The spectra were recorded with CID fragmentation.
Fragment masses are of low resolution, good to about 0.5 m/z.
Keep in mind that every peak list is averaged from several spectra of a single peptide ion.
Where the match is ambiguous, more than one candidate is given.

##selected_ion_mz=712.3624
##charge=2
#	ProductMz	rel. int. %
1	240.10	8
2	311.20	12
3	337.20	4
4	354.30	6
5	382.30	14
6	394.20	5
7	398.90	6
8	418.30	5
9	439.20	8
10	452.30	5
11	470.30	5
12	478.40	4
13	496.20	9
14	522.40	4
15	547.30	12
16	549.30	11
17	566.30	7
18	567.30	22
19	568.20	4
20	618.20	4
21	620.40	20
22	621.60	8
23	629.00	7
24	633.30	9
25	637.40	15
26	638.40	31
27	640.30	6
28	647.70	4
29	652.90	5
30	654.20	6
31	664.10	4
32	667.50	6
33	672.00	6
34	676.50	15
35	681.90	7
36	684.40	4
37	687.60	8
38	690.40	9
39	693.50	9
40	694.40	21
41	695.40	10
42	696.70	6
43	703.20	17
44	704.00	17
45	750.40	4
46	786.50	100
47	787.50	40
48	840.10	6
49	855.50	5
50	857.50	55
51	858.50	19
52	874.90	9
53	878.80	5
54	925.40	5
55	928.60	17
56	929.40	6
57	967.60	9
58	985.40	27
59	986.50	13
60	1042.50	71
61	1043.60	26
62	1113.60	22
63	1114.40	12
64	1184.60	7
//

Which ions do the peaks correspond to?
418.30: y4 | 547.30: y5 | 786.50: y8 | 857.50: y9 | 928.60: y10 | 985.40: y11 | 1042.50: y12 | 1113.60: y13 | 1184.60: y14 | 240.10: b3 | 311.20: b4 | 382.30: b5 | 439.20: b6 | 496.20: b7 | 567.30: b8 | 638.40: b9 | 967.60: y11-H2O | 478.40: b7-H2O | 549.30: b8-H2O | 620.40: b9-H2O | 354.30: a5 | 703.20: precursor-H2O^2 | 568.20: b8 isotope | 621.60: b9-H2O isotope | 787.50: y8 isotope | 858.50: y9 isotope | 929.40: y10 isotope | 986.50: y11 isotope | 1043.60: y12 isotope | 1114.40: y13 isotope

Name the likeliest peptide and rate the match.
- APAAAGGAAPAAEEAAK (very strong)

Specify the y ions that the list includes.
y4, y5, y8, y9, y10, y11, y12, y13 and y14.